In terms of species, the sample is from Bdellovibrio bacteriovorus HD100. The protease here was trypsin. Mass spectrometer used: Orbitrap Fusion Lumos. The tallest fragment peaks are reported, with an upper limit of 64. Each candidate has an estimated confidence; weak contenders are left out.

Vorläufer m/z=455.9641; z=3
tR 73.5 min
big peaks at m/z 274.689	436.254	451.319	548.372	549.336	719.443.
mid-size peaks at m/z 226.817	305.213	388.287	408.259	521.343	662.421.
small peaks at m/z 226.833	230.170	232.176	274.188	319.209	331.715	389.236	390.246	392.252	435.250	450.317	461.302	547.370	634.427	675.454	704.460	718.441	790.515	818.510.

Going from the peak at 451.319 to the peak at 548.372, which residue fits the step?
Between the peaks lies a gap of 97.053, matching proline (P), for which the residue mass is 97.053.

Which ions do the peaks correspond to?
y1 +K[+304.2071] at 451.319, y2 +P at 548.372, y2++ at 274.689, y4 +GV at 704.460, b1 +[+304.2071]-M at 436.254, b2 +I at 549.336, b3 +I at 662.421, b4 +G at 719.443, b5 +V at 818.510, a1 at 408.259, a2 at 521.343, a3 at 634.427, a5 at 790.515, intact tag at 305.213

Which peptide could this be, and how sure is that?
1) [+304.2071]-MIIGVPK[+304.2071] [high, 98%]

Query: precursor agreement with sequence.
The theoretical value, m/z 455.9643, yields a relative error of -0.4 ppm.

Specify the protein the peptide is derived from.
Alanine dehydrogenase (alaDH, Q6MKC3), residues 1 to 7.

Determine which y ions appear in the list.
y1, y2 and y4.